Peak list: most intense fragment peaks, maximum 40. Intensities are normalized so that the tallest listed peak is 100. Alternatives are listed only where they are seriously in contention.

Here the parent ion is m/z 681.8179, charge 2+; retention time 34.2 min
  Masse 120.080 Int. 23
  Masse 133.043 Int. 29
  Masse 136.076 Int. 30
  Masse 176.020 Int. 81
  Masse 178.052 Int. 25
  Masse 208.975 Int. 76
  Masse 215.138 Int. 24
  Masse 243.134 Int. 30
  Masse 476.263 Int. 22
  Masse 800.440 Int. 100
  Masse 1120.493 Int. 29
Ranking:
- LEC[Carbamidomethyl]C[Carbamidomethyl]PNLFGPR (fairly confident, 90%)
Elemental formula: C58H91N17O17S2 | Precursor mass error: -0.6 ppm | Share of listed intensity explained: 55% | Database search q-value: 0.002 | Taxon: Homo sapiens | Observed mass: 1361.621 Da
What each peak is: F immonium 120.080; C(cam) immonium 133.043; a2 215.138; b2 243.134; y4 476.263; y7 800.440; y9 1120.493

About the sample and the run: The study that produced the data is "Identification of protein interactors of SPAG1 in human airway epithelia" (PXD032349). Sample origin: Homo sapiens. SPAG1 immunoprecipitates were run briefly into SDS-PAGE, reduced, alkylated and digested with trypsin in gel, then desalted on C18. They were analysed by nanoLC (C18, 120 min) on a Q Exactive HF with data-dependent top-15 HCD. The digesting enzyme was trypsin. Acquired on Q Exactive HF with HCD.